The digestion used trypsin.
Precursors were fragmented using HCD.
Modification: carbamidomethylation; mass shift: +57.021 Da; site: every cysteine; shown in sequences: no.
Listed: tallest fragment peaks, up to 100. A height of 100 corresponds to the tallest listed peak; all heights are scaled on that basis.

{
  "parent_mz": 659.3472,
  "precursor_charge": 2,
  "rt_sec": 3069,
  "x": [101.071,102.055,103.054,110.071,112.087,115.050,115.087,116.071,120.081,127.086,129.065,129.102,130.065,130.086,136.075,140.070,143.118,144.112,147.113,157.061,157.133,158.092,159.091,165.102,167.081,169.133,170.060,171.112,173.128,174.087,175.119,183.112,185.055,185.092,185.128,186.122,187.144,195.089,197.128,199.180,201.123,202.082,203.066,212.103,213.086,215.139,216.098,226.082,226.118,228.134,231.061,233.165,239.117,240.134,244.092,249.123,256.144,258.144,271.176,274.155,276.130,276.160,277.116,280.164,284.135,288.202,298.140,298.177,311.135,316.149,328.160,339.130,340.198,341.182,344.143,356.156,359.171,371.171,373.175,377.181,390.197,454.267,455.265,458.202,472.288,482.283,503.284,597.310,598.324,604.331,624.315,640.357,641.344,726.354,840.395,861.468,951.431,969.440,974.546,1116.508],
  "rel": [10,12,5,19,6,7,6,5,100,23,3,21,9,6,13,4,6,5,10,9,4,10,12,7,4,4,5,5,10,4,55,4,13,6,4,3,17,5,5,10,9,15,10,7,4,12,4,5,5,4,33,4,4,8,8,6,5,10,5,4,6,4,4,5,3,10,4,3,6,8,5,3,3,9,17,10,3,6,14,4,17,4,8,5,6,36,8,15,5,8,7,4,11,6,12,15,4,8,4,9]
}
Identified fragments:
imm E 102.055
y_1-H2O 129.102
y_1-NH3 130.086
y_1 147.113
a_2 203.066
b_2 231.061
y_2-H2O 258.144
y_2 276.160
a_3 316.149
b_3 344.143
y_3-NH3 373.175
y_3 390.197
y_4 503.284
y_5 604.331
y_8 861.468
y_9 974.546
Leading candidate: DDLIGSLTLNEK
Estimated probability: 0.99
Modifications: none
Error: -1.9 ppm
Intensity explained: 21%
Bonds covered: 8 of 11
Stretches of unproven order: G5-L7